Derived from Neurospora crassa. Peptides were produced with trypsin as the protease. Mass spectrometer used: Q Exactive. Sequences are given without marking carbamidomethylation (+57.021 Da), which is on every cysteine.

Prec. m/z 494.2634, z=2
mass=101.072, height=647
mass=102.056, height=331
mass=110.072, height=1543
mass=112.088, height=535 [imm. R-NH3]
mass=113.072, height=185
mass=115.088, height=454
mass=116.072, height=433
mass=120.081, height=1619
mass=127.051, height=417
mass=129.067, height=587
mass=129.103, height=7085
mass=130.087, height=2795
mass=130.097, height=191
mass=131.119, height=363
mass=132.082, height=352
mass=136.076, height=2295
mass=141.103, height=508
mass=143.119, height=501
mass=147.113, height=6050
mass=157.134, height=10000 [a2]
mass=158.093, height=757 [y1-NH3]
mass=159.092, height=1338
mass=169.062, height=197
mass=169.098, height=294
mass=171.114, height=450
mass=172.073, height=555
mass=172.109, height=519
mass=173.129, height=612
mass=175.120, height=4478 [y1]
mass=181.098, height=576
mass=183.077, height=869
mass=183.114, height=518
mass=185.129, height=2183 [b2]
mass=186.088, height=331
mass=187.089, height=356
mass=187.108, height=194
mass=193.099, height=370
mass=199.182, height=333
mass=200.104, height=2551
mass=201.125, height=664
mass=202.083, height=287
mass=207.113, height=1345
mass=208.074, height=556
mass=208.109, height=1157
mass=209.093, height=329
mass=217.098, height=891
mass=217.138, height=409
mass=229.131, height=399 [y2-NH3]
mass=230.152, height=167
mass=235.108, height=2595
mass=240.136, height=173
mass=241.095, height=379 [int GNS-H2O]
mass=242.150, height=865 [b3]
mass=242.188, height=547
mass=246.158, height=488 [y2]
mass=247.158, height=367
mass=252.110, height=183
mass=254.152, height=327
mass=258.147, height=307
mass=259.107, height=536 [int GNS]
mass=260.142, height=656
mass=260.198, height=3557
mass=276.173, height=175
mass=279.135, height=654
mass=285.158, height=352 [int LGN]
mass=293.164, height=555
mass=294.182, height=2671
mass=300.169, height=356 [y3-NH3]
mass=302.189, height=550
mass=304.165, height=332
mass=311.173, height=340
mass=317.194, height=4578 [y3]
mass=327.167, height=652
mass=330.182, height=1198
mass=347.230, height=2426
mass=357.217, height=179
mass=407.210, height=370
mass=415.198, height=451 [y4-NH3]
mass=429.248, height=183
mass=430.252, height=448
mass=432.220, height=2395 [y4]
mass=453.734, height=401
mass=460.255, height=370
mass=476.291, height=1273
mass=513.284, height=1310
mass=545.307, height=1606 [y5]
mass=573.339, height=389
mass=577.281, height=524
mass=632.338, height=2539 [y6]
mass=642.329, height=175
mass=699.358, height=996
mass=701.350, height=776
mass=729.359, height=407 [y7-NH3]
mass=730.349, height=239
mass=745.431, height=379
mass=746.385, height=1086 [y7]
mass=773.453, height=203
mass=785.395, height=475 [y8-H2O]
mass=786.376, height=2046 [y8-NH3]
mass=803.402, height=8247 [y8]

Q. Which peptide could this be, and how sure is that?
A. ALGNSLDAAR (prob. 99%)

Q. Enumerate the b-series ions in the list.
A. b2 and b3.

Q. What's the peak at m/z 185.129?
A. The annotation at m/z 185.129 is b2, which stands for the first 2 residues (AL), charge 1+.

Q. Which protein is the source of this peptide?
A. Protein transport protein sec24 (sec24, Q7S4P3), residues 702 to 711.